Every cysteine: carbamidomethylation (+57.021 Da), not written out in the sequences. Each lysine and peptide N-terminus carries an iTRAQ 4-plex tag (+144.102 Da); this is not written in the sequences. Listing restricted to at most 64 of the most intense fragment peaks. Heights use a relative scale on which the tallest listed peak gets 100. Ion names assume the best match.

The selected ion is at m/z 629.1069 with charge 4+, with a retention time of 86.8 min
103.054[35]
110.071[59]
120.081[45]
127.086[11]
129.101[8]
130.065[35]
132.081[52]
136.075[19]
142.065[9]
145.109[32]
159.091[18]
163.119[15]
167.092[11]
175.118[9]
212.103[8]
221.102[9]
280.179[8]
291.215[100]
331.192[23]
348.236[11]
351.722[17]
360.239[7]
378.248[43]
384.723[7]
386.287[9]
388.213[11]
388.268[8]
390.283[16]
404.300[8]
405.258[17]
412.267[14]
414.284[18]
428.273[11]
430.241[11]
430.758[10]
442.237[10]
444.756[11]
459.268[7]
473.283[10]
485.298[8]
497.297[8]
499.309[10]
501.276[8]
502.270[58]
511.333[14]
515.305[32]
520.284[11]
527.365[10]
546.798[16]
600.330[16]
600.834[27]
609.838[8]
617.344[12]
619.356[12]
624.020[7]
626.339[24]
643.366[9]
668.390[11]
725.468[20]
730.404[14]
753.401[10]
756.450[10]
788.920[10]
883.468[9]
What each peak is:
y1 +K	291.215
y2 +S	378.248
y3 +H	515.305
y4 +Q	643.366
y5 +I	756.450
b3++ +EKD	331.192
b4++ +N	388.213
b5++ +I	444.756
b6++ +D	502.270
y2-H2O	360.239
y3-H2O	497.297
y4-NH3	626.339
b8-H2O++	600.330
imm. H	110.071
imm. W	159.091
cleaved tag	145.109
Peptide call: EKDNIDITLQWLIQHSK (0.99)
Backbone bonds with an ion: 9 of 16 | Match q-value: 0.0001 | Order not shown by the fragments: E1-D3, I7-L12

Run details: The analysed material came from Homo sapiens. The study examines the proteomic basis of intracranial aneurysm formation, rupture and subsequent cerebral vasospasm. Pooled brain vessel tissue and serum from three patient subgroups with intracranial aneurysm and a control group without cerebrovascular disorder were compared by iTRAQ labelling, with each run holding all four groups. Conditions of this sample: material: brain vessel tissue; groups in itraq mix: control and three intracranial aneurysm subgroups (pooled). Enzyme used for proteolysis: trypsin. Instrument and fragmentation method: LTQ Orbitrap, HCD.